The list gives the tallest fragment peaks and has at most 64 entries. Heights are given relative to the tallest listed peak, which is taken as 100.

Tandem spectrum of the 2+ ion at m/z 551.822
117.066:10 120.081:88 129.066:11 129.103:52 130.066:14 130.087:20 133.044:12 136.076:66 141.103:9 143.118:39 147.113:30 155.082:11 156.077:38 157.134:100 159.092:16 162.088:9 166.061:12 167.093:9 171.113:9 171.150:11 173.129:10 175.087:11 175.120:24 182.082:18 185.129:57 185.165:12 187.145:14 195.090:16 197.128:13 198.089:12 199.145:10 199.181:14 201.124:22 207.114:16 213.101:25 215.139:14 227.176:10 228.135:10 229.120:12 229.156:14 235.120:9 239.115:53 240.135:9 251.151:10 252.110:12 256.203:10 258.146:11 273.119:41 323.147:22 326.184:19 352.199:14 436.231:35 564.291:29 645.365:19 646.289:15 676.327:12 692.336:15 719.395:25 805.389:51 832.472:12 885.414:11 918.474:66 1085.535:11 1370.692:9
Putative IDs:
1. THINIVVIGH (tentative)
Observed mass: 1101.629 Da
Fragment assignments: 156.077 -> y(1), 195.090 -> y(2)-H2O, 213.101 -> y(2), 239.115 -> b(2), 326.184 -> y(3), 352.199 -> b(3)

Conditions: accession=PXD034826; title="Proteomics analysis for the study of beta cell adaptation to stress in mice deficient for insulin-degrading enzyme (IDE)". Source organism: Mus musculus. Protease: trypsin. Spectra were acquired on timsTOF. Charge deconvolution was applied to those fragments whose charge was readable.